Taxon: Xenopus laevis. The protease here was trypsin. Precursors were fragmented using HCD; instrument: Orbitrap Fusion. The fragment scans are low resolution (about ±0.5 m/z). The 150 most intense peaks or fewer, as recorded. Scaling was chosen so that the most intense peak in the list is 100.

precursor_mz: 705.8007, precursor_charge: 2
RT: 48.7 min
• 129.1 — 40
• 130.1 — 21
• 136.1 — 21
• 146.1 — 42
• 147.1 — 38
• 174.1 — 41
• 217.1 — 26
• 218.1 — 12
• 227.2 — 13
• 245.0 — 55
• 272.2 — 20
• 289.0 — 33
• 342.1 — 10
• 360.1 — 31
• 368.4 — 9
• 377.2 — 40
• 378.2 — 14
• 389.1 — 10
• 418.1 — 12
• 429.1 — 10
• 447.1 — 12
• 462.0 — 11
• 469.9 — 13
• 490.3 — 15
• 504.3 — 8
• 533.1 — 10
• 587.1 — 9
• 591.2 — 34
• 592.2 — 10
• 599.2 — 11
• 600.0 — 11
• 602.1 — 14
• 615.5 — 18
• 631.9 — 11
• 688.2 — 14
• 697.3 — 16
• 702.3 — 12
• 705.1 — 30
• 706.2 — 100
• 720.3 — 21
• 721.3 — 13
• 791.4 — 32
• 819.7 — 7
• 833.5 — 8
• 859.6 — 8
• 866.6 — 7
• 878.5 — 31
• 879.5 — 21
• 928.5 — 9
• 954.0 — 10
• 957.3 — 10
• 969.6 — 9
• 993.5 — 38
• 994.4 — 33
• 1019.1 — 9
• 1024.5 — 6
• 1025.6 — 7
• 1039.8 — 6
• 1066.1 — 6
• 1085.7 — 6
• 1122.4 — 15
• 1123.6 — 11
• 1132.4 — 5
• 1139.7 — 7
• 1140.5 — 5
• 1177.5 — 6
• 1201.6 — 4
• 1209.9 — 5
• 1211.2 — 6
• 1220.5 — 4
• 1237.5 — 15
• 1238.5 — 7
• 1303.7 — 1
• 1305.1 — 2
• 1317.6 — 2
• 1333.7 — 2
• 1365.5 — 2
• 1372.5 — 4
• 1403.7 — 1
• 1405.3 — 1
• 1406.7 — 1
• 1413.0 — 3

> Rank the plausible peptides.
(+42.01)-MDEDSAETITEK, probability 0.99

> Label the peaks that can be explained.
377.2 y3
490.3 y4
591.2 y5
720.3 y6
791.4 y7
878.5 y8
993.5 y9
1122.4 y10
1237.5 y11
174.1 b1
289.0 b2
418.1 b3
533.1 b4
129.1 y1-H2O
702.3 y6-H2O
1220.5 y11-NH3
602.1 b5-H2O
146.1 a1
378.2 y3 iso1
879.5 y8 iso1
1123.6 y10 iso1
1238.5 y11 iso1

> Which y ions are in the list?
y3, y4, y5, y6, y7, y8, y9, y10 and y11.

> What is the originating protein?
protein NOXP20 isoform X1 (fam114a1.L, A0A1L8HTP8), residues 1 to 12.

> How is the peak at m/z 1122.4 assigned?
The peak at m/z 1122.4 comes from y10, that is, the last 10 residues (EDSAETITEK), charge 1+.

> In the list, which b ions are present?
b1, b2, b3 and b4.